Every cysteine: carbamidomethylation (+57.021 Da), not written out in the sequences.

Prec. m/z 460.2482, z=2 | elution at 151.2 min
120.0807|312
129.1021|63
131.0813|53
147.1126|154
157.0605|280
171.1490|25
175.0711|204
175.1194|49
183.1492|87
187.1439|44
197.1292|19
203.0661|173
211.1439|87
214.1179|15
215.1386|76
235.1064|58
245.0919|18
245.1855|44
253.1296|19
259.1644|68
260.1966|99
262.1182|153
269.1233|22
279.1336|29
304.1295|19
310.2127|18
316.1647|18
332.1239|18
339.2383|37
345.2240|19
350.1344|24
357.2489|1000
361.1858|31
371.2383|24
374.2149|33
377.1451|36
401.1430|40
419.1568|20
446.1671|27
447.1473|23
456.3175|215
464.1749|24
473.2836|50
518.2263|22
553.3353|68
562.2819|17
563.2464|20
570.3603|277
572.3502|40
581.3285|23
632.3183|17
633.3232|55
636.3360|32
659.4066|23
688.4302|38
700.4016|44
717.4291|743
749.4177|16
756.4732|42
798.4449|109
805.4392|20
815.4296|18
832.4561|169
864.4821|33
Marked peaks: 357.2489 is y3 | 717.4291 is y6 | 120.0807 is imm. F | 570.3603 is y5 | 456.3175 is y4 | 175.0711 is a2 | 203.0661 is b2 | 832.4561 is y7 | 147.1126 is y1 | 262.1182 is int. FN | 260.1966 is y2 | 183.1492 is int. PL-CO | 211.1439 is int. PL | 553.3353 is y5-NH3 | 129.1021 is y1-H2O | 700.4016 is y6-NH3 | 339.2383 is y3-H2O | 377.1451 is int. DFN | 361.1858 is int. FNV | 446.1671 is b4-H2O | 350.1344 is b3 | 464.1749 is b4 | 447.1473 is b4-NH3 | 563.2464 is b5 | 197.1292 is int. VP | 332.1239 is b3-H2O | 310.2127 is int. VPL | 815.4296 is y7-NH3 | 214.1179 is int. NV
Top hit: SDFNVPLK (0.99)
Mods: none; Precursor error: +0.8 ppm; Explained intensity: 74%; Backbone bonds with an ion: 7 of 7; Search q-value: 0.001; Observed mass: 918.482 Da; Residues whose order the peaks leave open: none

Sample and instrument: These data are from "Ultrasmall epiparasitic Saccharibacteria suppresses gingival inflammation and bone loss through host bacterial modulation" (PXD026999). The sample was taken from Schaalia odontolytica. Enzyme used for proteolysis: trypsin. These spectra were measured on Orbitrap Fusion.